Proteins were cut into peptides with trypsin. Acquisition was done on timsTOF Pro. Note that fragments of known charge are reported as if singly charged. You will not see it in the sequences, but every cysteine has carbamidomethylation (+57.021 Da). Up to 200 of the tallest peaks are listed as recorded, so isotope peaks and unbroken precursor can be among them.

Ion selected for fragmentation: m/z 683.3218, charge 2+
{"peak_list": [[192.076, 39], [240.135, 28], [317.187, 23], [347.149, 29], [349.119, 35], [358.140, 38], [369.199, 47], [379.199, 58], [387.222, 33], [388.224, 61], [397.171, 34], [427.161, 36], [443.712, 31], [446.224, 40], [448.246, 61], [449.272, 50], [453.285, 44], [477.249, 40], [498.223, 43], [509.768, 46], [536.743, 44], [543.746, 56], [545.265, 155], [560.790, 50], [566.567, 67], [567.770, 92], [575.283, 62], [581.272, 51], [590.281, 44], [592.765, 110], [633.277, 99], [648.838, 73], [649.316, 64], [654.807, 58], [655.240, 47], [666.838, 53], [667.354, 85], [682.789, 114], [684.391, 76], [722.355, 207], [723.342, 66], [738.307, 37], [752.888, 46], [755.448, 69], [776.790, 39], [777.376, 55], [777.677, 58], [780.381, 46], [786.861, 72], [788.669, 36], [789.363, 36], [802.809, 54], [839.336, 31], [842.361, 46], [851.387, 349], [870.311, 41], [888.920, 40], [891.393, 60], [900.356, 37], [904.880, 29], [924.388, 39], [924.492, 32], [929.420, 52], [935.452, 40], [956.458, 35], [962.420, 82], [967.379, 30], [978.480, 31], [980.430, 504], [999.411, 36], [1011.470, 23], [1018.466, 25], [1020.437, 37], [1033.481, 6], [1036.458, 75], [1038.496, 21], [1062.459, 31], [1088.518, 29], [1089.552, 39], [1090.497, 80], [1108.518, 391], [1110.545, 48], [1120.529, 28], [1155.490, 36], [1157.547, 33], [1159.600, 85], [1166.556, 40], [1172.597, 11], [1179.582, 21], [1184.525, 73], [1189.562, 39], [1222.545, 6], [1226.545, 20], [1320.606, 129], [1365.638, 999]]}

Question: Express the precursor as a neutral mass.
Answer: That works out to 1364.629 Da: (m/z − 1.00728) × 2.

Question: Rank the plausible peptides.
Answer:
1. WAKEEFEEAAR, near certain

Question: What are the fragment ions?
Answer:
* 317.187 = y3
* 575.283 = y5
* 722.355 = y6
* 851.387 = y7
* 980.430 = y8
* 1108.518 = y9
* 1179.582 = y10
* 590.281 = y10++
* 962.420 = y8-H2O
* 1090.497 = y9-H2O
* 581.272 = y10-H2O++
* 369.199 = b3-NH3
* 1365.638 = precursor

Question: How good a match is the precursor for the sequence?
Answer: The computed m/z is 683.3253; the error is therefore -5.1 ppm.